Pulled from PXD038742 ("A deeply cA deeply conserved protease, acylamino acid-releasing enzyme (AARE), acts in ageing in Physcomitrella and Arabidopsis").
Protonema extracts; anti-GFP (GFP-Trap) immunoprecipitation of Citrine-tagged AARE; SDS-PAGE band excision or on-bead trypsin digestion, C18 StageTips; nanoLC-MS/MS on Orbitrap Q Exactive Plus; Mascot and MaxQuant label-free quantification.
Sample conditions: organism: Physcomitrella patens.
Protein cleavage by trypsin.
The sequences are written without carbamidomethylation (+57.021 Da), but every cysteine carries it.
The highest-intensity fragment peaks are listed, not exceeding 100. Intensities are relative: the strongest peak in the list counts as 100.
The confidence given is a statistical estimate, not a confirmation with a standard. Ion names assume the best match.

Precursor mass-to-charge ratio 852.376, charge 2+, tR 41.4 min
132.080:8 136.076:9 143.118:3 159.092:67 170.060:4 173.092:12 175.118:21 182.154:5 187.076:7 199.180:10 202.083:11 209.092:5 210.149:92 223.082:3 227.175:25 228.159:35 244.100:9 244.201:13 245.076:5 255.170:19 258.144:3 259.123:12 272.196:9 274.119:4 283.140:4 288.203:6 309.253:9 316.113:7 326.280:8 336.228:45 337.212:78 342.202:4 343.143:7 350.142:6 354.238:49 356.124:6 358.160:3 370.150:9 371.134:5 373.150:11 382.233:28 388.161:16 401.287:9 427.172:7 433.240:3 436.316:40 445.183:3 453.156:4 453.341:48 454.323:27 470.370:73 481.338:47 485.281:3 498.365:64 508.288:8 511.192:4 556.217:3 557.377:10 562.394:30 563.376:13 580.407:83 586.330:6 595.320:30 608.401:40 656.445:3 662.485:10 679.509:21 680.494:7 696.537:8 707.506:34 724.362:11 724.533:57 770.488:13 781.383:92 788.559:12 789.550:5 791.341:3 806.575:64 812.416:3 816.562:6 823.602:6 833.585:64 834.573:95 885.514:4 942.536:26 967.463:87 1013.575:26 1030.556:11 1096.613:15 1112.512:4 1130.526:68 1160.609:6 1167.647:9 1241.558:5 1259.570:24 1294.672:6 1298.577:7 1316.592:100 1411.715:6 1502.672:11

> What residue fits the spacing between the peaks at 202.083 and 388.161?
The step is 186.078; tryptophan (W) has residue mass 186.079 and matches it.

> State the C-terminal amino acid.
R, that is, arginine.

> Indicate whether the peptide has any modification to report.
No, none.

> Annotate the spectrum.
175.118 y1 +R
288.203 y2 +L
508.288 y4 +GY
595.320 y5 +S
724.362 y6 +E
781.383 y7 +G
967.463 y8 +W
1130.526 y9 +Y
1259.570 y10 +E
1316.592 y11 +G
1502.672 y12 +W
202.083 b2 +NS
388.161 b3 +W
445.183 b4 +G
1112.512 y9-H2O
1241.558 y10-H2O
1298.577 y11-H2O
370.150 b3-H2O
371.134 b3-NH3
427.172 b4-H2O
556.217 b5-H2O
373.150 int. WGE
136.076 imm. Y
159.092 imm. W

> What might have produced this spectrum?
NSWGEYWGESGYLR
Confidence: 0.99
Alternative assignments: none found
Another precursor seems to contribute: LLDEAM[Oxidation]AGDNVGVLLR [z=2] - b2 227.175, b3 342.202, y3 401.287, y5 557.377, y6 656.445, y7 770.488, y8 885.514, y9 942.536, y10 1013.575, y11 1160.609